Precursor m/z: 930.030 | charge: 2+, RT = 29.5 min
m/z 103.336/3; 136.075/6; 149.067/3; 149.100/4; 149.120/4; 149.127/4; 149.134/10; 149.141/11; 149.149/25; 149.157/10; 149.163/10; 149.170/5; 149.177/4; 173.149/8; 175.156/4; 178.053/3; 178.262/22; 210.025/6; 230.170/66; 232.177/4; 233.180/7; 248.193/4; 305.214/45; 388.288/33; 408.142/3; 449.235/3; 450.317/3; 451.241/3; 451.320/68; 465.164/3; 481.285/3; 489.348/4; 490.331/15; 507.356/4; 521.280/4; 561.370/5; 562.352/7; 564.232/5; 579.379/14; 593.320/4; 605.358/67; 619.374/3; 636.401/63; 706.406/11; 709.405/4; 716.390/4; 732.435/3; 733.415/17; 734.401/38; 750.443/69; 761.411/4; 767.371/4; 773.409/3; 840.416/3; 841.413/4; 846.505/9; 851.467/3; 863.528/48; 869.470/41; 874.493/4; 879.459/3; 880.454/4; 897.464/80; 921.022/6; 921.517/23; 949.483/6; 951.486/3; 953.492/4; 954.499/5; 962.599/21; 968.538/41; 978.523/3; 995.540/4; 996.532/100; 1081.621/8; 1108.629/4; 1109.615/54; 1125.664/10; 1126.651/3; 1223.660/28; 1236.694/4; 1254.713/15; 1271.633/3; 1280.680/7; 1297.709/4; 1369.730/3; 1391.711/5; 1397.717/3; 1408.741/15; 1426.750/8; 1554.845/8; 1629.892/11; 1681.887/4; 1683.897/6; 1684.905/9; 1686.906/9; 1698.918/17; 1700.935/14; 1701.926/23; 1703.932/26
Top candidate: K(tmtpro)GDEYVINGQK(tmtpro)
Confidence: 0.90
Also possible: (tmtpro)-KGDEYVINGQK(tmtpro) (0.10)
Modifications: a TMTpro tag on K1 and a TMTpro tag on K11
Elemental formula: C70[13C]14H137N17[15N]4O25
Explained intensity: 67%
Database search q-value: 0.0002
Species: Mus musculus
Measured neutral mass: 1858.045 Da
Order not fixed by the main ion series: none
Peak assignments (best match): 136.075 imm. Y | 305.214 intact tag | 408.142 internal DEY | 449.235 b5++ | 451.320 y1 | 465.164 internal GDEY | 490.331 b2 | 561.370 y2-H2O | 562.352 y2-NH3 | 579.379 y2 | 605.358 b3 | 619.374 y3-NH3 | 636.401 y3 | 706.406 a4 | 716.390 b4-H2O | 732.435 y4-H2O | 733.415 y4-NH3 | 734.401 b4 | 750.443 y4 | 846.505 y5-NH3 | 863.528 y5 | 869.470 a5 | 879.459 b5-H2O | 897.464 b5 | 921.022 precursor-H2O++ | 921.517 precursor-NH3++ | 962.599 y6 | 968.538 a6 | 978.523 b6-H2O | 996.532 b6 | 1081.621 a7 | 1108.629 y7-NH3 | 1109.615 b7 | 1125.664 y7 | 1223.660 b8 | 1236.694 y8-H2O | 1254.713 y8 | 1280.680 b9 | 1369.730 y9 | 1391.711 b10-NH3 | 1408.741 b10 | 1426.750 y10

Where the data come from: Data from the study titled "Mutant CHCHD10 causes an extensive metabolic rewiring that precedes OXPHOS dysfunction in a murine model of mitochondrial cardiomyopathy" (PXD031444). Organism: Mus musculus. Conditions of this sample: material: heart. enzyme=trypsin. Instrument and fragmentation method: Orbitrap Fusion Lumos, HCD.